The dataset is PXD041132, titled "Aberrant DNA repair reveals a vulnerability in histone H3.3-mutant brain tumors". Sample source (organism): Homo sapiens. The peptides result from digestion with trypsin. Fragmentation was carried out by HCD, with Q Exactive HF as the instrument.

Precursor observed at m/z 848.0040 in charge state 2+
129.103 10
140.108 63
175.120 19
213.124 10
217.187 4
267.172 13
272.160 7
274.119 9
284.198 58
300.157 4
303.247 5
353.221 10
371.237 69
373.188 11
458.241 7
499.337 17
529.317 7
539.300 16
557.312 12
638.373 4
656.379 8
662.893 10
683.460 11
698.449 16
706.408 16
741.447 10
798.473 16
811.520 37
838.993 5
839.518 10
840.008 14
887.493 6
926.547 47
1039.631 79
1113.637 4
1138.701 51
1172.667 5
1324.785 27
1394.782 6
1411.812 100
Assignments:
- 175.120: y1
- 267.172: b2-17
- 272.160: internal-K(prop)S
- 274.119: internal-SW
- 284.198: b2
- 353.221: b3-18
- 373.188: internal-SWV
- 458.241: internal-K(prop)SW
- 499.337: y4
- 529.317: a4
- 539.300: b4-18
- 557.312: b4
- 638.373: b5-18
- 656.379: b5
- 662.893: b10^2
- 683.460: y5
- 706.408: y11^2
- 798.473: y12^2
- 811.520: y6
- 838.993: p-18^2
- 926.547: y7
- 1039.631: y8
- 1138.701: y9
- 1394.782: y11-17
- 1411.812: y11
Call: VK(prop)SWVIDQK(prop)KPVR [0.90]
Calculated mass: 1693.9879 Da | Precursor mass error: +3.3 ppm | Species: Homo sapiens | Order taken from the database: S3-W4, P11-V12